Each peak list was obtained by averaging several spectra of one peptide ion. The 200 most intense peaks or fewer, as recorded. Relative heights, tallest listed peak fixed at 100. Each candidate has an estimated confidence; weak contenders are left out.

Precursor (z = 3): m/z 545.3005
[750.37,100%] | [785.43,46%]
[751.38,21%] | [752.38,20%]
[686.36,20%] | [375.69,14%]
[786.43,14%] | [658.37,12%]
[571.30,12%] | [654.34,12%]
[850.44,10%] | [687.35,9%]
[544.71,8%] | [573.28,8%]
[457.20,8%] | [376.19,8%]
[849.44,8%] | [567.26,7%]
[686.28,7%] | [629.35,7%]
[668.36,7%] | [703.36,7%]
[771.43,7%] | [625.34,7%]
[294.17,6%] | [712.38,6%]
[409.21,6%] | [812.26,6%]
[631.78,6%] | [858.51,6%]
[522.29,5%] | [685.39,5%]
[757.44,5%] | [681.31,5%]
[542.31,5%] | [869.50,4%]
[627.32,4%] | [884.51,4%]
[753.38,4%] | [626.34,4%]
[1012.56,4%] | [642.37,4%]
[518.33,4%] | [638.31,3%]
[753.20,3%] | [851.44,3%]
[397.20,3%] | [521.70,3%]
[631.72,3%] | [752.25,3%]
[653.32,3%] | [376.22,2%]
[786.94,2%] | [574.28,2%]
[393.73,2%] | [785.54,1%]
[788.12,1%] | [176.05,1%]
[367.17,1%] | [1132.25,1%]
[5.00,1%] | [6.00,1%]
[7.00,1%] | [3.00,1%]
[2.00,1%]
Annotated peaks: 294.17: y2, 409.21: y3, 522.29: y4, 653.32: y5, 750.37: y6, 375.69: y6(2+), 849.44: y7, 573.28: b5, 686.36: b6, 785.43: b7, 884.51: b8, 367.17: y6-17(2+), 668.36: b6-18, 658.37: a6, 757.44: a7, 457.20: int(PMLD), 376.19: y6(2+) 13C, 574.28: b5 13C, 687.35: b6 13C, 751.38: y6 13C, 786.43: b7 13C
Putative peptide: TLKDDIVVPMLDFK
Match confidence: 99%
Modifications: none; Chemical formula: C75H124N16O22S; Calculated mass: 1632.8797 Da; Stretches of unproven order: T1-D5, F13-K14

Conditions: Taxon: Zea mays. Fragmentation | CID.